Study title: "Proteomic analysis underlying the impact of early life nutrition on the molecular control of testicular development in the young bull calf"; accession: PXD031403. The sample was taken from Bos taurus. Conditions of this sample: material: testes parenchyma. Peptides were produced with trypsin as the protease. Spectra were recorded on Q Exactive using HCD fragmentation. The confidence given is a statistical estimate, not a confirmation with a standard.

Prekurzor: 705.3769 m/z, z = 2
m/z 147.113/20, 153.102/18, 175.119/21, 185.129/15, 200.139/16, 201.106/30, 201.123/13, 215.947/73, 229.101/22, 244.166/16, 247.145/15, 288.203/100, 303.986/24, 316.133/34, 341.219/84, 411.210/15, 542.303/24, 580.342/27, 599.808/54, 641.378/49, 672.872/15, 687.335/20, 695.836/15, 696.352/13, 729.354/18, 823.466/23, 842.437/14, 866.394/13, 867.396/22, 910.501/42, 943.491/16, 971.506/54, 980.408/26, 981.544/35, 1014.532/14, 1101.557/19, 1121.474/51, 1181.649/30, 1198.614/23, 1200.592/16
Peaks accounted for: 147.113: y1, 244.166: y2, 341.219: y3, 580.342: y6, 823.466: y9, 910.501: y10, 981.544: y11, 1181.649: y13, 229.101: b2, 316.133: b3, 411.210: b4-H2O, 201.106: a2
Peptide call: PMSLASGSVPAAPPK
Posterior probability: 99%
PTMs: none
Chemical formula: C62H104N16O19S
Theoretical neutral mass: 1408.7384 Da
Precursor mass error: +0.6 ppm
Matched intensity: 33%
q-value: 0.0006
Organism: Bos taurus